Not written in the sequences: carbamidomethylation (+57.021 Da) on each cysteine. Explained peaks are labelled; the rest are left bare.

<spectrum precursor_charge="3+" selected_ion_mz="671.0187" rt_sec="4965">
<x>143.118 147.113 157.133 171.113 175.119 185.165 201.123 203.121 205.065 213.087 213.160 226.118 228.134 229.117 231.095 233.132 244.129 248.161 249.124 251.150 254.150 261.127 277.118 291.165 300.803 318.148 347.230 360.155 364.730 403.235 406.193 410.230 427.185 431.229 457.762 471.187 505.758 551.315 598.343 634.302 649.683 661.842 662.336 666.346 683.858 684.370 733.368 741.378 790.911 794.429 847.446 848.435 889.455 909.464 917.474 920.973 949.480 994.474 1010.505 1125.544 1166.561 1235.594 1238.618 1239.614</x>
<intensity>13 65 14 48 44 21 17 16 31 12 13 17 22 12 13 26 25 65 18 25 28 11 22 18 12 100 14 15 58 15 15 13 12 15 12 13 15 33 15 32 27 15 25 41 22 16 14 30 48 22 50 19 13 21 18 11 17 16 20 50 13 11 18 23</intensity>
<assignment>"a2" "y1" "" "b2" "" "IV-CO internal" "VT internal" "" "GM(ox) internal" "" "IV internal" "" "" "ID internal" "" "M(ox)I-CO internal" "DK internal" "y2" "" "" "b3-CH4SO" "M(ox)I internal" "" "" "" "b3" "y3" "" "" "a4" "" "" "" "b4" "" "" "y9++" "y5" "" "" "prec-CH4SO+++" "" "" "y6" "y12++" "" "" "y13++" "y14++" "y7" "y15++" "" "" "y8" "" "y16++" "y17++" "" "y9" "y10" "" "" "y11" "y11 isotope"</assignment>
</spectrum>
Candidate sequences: {"LGM(ox)IVDKIDTDKDGFVTK": "99%"}
Theoretical neutral mass: 2010.0343 Da
Protein: Calumenin (Calu, A6IEC6)
Protein positions: 73-90
Measured neutral mass: 2010.034 Da
Order not fixed by the main ion series: G14-F15

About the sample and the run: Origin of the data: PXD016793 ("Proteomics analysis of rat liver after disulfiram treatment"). Source organism: Rattus norvegicus. Sample conditions: strain: Sprague-Dawley; material: liver; treatment: none (standard diet alone); dose: 0 mg/kg body weight; medium: standard diet; time: 12 weeks. The digesting enzyme was trypsin. Fragmentation by HCD; spectra measured on Q Exactive.